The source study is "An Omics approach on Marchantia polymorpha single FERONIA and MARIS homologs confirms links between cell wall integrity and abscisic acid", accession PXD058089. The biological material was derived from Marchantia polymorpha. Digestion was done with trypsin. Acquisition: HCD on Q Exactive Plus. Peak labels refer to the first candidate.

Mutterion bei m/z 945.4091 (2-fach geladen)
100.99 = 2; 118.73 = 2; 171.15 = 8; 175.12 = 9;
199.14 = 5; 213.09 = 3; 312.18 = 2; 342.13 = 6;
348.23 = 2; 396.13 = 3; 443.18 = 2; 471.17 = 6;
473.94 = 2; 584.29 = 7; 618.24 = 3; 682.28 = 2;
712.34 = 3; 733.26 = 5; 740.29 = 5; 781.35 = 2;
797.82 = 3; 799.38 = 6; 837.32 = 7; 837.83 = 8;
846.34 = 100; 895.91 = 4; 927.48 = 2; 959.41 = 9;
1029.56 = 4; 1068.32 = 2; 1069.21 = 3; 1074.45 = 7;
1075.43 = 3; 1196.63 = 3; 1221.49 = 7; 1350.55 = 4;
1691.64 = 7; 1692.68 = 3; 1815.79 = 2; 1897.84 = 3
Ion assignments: 171.15 a2, 175.12 y1, 199.14 b2, 213.09 internal-PD, 312.18 y2, 342.13 internal-PDE, 471.17 internal-PDEE, 584.29 y6, 618.24 internal-PDEEF, 712.34 y7, 733.26 internal-PDEEFD, 740.29 y13++, 797.82 y14++, 799.38 y8, 837.32 y15-H2O++, 837.83 y15-NH3++, 846.34 y15++, 959.41 y9, 1074.45 y10, 1221.49 y11, 1350.55 y12, 1691.64 y15
Best match: VVPDEEFDC(+57.02)SQGGSAHR, 0.99
Modified residues: carbamidomethylation on C9
Formula: C77H116N24O30S
Calculated monoisotopic mass: 1888.8010 Da
Precursor mass error: +1.4 ppm
Share of listed intensity explained: 82%
Bond coverage: 12 of 16
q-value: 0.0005
Protein: Uncharacterized protein (AXG93_4343s1510, A0A176VVR0)
Residues: 519-535
Measured neutral mass: 1888.804 Da
Order taken from the database: G12-A15